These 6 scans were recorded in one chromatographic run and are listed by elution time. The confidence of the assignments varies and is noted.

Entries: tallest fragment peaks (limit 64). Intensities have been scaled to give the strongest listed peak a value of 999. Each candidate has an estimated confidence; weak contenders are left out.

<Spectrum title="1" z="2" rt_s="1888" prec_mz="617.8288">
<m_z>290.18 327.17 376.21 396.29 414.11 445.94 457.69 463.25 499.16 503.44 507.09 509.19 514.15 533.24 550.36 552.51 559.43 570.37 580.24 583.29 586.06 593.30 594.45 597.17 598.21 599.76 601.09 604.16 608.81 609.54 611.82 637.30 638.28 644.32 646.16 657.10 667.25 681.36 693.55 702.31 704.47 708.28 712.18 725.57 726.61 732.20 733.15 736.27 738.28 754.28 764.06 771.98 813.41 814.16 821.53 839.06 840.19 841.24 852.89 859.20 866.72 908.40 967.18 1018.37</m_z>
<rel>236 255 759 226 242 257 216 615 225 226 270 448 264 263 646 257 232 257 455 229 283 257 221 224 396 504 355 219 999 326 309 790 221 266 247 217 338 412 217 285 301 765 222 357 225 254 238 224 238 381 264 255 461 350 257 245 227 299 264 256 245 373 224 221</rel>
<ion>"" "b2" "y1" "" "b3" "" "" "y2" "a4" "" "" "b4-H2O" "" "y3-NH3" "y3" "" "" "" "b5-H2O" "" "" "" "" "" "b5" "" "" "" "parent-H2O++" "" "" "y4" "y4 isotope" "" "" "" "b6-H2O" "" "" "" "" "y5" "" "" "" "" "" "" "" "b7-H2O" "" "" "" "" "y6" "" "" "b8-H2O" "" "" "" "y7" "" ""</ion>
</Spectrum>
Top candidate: YYSIASSSK[TMT6plex] - 99%
Theoretical neutral mass: 1233.6444 Da | Intensity explained: 42% | Cleavages seen: 7 of 8 | Order not fixed by the main ion series: none

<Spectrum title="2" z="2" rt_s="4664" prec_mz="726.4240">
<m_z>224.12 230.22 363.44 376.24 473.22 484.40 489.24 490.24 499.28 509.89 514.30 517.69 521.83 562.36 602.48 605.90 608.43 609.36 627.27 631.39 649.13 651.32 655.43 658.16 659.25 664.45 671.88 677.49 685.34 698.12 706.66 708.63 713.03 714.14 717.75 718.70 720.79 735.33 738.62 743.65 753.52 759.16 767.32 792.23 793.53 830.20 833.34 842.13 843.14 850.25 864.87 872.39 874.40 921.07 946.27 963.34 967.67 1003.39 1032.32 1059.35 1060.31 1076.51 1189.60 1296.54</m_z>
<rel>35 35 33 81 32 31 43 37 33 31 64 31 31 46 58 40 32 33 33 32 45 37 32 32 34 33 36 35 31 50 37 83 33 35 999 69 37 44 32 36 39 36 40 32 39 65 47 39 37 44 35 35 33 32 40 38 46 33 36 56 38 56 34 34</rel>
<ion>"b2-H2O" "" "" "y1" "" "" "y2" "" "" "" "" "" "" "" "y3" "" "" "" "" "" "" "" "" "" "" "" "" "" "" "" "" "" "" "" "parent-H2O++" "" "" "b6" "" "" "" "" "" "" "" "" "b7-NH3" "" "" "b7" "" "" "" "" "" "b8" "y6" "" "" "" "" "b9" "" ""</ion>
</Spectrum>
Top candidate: QLDQHLDLLK[TMT6plex] - 99%
Theoretical neutral mass: 1450.8347 Da | Intensity explained: 42% | Cleavages seen: 5 of 9 | Order not fixed by the main ion series: Q1-Q4, H5-L6

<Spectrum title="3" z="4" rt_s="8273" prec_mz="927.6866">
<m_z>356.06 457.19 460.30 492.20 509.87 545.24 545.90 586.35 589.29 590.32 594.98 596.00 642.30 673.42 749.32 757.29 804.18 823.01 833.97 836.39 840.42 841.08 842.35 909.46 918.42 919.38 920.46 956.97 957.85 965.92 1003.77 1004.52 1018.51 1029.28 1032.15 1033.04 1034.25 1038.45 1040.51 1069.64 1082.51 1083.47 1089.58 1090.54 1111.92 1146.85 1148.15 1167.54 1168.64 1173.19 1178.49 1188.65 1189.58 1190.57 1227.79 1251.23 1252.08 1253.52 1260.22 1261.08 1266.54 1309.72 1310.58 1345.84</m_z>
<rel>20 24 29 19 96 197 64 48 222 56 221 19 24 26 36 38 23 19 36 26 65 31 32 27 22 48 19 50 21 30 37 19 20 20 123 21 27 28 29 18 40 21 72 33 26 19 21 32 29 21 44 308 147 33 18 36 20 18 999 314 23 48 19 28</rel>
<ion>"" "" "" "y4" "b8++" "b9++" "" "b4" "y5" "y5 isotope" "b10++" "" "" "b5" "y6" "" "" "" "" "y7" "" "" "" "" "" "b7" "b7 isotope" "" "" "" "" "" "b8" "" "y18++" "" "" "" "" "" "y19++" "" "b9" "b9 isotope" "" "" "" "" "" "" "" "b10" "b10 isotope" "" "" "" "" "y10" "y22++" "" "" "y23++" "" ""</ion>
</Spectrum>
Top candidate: [TMT6plex]-VSGISMDVAVPEETGQDPALEVEQC[Carbamidomethyl]SC[Carbamidomethyl]PPGYR selected as M+1 - 90%
Theoretical neutral mass: 3705.7164 Da | Intensity explained: 66% | Cleavages seen: 13 of 31 | Order not fixed by the main ion series: V1-I4, M6-D7, P11-E13, G15-V22, E23-C25, P29-R32

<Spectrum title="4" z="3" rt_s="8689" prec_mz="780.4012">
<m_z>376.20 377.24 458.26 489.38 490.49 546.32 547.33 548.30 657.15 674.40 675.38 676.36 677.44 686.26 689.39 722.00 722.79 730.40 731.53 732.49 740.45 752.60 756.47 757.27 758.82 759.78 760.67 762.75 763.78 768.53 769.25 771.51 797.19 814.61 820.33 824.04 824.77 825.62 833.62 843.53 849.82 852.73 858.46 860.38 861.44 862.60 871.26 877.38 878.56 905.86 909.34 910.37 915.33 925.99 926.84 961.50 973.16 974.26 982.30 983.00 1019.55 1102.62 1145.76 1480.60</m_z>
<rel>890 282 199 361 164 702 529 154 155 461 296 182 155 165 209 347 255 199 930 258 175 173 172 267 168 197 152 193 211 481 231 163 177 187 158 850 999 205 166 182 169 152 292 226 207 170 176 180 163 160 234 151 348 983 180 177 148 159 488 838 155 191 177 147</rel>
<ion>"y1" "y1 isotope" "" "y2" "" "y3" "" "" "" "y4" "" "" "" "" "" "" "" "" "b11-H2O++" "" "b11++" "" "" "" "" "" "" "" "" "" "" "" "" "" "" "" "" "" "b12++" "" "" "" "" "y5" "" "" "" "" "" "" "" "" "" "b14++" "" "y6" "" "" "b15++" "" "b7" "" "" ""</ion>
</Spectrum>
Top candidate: [TMT6plex]-N[Deamidated]DALEM[Oxidation]VEETTWQGLK[TMT6plex] - 75%; else anything else - 25%

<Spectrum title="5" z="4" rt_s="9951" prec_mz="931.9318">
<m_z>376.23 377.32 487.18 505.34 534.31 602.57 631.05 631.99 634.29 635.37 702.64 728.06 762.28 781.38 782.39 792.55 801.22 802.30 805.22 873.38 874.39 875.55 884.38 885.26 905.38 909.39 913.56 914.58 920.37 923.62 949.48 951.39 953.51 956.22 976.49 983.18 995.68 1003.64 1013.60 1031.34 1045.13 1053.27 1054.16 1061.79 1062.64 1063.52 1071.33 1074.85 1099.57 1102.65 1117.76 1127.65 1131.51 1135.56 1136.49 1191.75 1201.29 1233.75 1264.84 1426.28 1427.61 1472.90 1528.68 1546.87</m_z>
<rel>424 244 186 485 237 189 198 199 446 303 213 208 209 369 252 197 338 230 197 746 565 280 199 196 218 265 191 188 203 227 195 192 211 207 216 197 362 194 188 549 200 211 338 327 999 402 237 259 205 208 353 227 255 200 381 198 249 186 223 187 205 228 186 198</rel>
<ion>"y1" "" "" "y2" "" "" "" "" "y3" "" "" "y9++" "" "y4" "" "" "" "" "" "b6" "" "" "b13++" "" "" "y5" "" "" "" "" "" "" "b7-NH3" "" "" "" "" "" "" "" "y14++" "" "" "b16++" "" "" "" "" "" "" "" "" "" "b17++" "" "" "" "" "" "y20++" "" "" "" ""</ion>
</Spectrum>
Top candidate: [TMT6plex]-ELDQGTPQYMENMEQVFEQC[Carbamidomethyl]QQFEEK[TMT6plex] selected as M+1 - 55%; else [TMT6plex]-ELDQ[Deamidated]GTPQYMENMEQVFEQC[Carbamidomethyl]QQFEEK[TMT6plex] - 15%; else [TMT6plex]-ELDQGTPQ[Deamidated]YMENMEQVFEQC[Carbamidomethyl]QQFEEK[TMT6plex] - 10%; else anything else - 20%

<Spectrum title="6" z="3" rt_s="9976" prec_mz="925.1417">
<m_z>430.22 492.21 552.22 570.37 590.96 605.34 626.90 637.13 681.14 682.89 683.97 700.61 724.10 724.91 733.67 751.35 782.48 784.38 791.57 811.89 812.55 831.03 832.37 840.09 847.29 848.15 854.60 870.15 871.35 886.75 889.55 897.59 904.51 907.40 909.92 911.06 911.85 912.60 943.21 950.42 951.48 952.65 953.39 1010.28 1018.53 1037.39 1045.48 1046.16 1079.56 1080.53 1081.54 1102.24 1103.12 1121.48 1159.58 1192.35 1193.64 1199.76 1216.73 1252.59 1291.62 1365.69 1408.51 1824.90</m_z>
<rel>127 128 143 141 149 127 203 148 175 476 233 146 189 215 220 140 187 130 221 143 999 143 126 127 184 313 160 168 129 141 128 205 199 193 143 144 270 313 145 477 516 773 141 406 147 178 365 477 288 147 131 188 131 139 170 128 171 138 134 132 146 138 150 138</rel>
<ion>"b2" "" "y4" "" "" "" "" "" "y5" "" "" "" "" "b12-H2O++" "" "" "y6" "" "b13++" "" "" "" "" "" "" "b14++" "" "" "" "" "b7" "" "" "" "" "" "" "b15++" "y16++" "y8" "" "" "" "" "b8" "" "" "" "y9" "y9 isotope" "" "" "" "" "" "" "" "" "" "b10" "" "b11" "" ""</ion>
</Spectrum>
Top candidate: [TMT6plex]-TVSGN[Deamidated]TVEYALTDLEPATEYTLR - 80%; else anything else - 20%

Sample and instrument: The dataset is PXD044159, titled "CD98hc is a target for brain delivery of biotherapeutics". Organism(s): Homo sapiens. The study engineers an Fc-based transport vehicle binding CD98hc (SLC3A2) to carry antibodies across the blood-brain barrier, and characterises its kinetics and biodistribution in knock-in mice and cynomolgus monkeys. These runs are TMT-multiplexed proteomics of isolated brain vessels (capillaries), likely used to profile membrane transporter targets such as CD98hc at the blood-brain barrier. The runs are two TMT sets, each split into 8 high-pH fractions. The enzyme used for digestion was trypsin. How were the spectra acquired? On Orbitrap Fusion, using CID. Low-resolution MS/MS; allow 0.5 m/z on fragment masses.